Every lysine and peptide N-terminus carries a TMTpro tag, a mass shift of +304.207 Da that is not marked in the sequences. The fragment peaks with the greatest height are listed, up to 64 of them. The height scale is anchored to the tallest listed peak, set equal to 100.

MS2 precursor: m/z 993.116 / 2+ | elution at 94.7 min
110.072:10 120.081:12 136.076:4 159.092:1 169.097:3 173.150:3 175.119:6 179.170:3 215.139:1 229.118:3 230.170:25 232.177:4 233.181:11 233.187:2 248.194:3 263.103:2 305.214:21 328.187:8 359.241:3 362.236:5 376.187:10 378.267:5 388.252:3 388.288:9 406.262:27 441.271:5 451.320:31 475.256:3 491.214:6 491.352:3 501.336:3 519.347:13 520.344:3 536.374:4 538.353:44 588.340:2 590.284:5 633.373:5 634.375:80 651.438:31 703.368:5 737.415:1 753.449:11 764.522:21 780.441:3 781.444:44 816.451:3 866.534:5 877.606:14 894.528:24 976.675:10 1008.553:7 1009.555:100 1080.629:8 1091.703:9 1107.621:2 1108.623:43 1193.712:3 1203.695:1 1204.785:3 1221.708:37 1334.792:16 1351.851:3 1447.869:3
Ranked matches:
* TLDFIDVLLLSK 99%
Formula: C81[13C]14H159N15[15N]4O25; Calculated monoisotopic mass: 1984.2106 Da; Intensity explained: 83%; Bond coverage: 11 of 11; Observed mass: 1984.217 Da; Residues whose order the peaks leave open: none
Marked peaks:
110.072 10 unassigned
120.081 12 Imm-F
136.076 4 unassigned
159.092 1 unassigned
169.097 3 unassigned
173.150 3 unassigned
175.119 6 unassigned
179.170 3 unassigned
215.139 1 unassigned
229.118 3 int LD
230.170 25 unassigned
232.177 4 unassigned
233.181 11 unassigned
233.187 2 unassigned
248.194 3 unassigned
263.103 2 int DF
305.214 21 cleaved tag
328.187 8 int IDV
359.241 3 unassigned
362.236 5 unassigned
376.187 10 int LDF
378.267 5 a1
388.252 3 unassigned
388.288 9 unassigned
406.262 27 b1
441.271 5 int IDVL
451.320 31 y1
475.256 3 int FIDV
491.214 6 int DFID
491.352 3 a2
501.336 3 b2-H2O
519.347 13 b2
520.344 3 y2-H2O
536.374 4 unassigned
538.353 44 y2
588.340 2 unassigned
590.284 5 unassigned
633.373 5 unassigned
634.375 80 b3
651.438 31 y3
703.368 5 unassigned
737.415 1 unassigned
753.449 11 a4
764.522 21 y4
780.441 3 unassigned
781.444 44 b4
816.451 3 unassigned
866.534 5 a5
877.606 14 y5
894.528 24 b5
976.675 10 y6
1008.553 7 unassigned
1009.555 100 b6
1080.629 8 a7
1091.703 9 y7
1107.621 2 unassigned
1108.623 43 b7
1193.712 3 a8
1203.695 1 b8-H2O
1204.785 3 y8
1221.708 37 b8
1334.792 16 b9
1351.851 3 y9
1447.869 3 b10

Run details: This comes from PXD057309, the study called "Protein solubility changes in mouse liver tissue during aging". Organism(s): Mus musculus. Sample conditions: run type: fraction series; material: liver; fraction: 15. Enzyme used for proteolysis: trypsin. Which instrument and fragmentation? Orbitrap Exploris 480 and HCD.